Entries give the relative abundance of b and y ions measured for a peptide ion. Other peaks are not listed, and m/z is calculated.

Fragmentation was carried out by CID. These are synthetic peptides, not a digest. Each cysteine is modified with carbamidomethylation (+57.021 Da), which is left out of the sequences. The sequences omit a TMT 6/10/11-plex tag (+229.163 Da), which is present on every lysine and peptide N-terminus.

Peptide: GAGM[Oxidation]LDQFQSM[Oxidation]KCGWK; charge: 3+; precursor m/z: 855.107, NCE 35
790.397 22 (b6+)
823.433 100 (y9++)
887.463 33 (y10++)
1094.523 11 (b15++)

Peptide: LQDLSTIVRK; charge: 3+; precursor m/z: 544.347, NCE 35
188.642 2 (y1++)
316.226 1 (y3++)
343.254 6 (b1+)
372.768 2 (y4++)
376.276 14 (y1+)
423.292 1 (y5++)
466.808 3 (y6++)
471.313 4 (b2+)
523.350 100 (y7++)
532.377 2 (y2+)
580.864 4 (y8++)
586.340 65 (b3+)
628.382 8 (b9++)
644.893 18 (y9++)
699.424 4 (b4+)
786.456 2 (b5+)
887.504 7 (b6+)
932.609 1 (y6+)
1000.588 2 (b7+)
1099.656 1 (b8+)

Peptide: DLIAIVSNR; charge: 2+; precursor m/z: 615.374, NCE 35
175.119 3 (y1+)
238.135 2 (y4++)
289.162 4 (y2+)
345.197 64 (b1+)
376.194 9 (y3+)
443.279 2 (y8++)
458.281 60 (b2+)
475.262 20 (y4+)
571.365 72 (b3+)
588.346 25 (y5+)
642.402 93 (b4+)
659.383 76 (y6+)
755.486 100 (b5+)
772.468 56 (y7+)
854.555 62 (b6+)
885.552 81 (y8+)
941.587 16 (b7+)
1055.630 13 (b8+)

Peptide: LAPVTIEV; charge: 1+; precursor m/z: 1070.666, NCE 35
343.254 2 (b1+)
414.291 44 (b2+)
511.344 4 (b3+)
610.413 31 (b4+)
657.382 15 (y6+)
711.460 47 (b5+)
728.419 1 (y7+)
824.544 67 (b6+)
953.587 100 (b7+)